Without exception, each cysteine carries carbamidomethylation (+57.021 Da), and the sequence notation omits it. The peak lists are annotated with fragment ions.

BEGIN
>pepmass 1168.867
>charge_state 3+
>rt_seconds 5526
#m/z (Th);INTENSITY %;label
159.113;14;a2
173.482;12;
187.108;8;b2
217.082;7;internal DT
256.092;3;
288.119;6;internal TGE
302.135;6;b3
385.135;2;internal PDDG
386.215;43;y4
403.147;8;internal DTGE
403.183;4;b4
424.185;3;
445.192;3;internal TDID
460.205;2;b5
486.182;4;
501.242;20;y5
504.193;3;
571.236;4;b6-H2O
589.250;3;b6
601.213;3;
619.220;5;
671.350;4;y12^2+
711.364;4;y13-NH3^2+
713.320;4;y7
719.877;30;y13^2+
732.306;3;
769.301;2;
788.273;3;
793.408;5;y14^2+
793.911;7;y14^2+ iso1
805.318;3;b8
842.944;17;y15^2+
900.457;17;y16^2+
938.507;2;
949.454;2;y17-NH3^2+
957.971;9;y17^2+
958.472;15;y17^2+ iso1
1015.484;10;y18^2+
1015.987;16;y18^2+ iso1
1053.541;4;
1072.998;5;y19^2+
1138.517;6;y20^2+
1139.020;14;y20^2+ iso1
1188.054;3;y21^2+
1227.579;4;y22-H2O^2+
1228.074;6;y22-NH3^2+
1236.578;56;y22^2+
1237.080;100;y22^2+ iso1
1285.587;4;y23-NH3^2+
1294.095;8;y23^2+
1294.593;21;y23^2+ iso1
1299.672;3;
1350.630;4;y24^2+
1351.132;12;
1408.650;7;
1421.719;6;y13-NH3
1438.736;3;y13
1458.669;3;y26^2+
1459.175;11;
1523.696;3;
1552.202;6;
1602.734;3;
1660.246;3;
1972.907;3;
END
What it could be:
#1 SVDTGETDIDPVMDDDDVFPPYVLRPDDGGPR	99%
Intensity explained: 84%
Bonds covered: 21 of 31
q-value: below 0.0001
Taxon: Homo sapiens

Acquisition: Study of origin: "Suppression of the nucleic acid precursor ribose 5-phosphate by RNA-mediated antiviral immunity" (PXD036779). The sample was sourced from Homo sapiens. The study asks how the antiviral kinase PKR changes host glucose metabolism, and proposes that it phosphorylates and inhibits ribose 5-phosphate isomerase A (RPIA). In this proteomics part, split-Venus-tagged RPIA was co-expressed in PKR-suppressed HEK293 cells with either wild-type PKR or kinase-dead PKR (K296R). Complexes were captured by GFP-Trap to map phosphorylated residues. Sample conditions: strain: HEK293 (PKR suppressed); material: cells; time: 48 h after transfection; extract: GFP-Trap pull-down, tryptic digest. The digesting enzyme was trypsin. Instrument used: Orbitrap Fusion.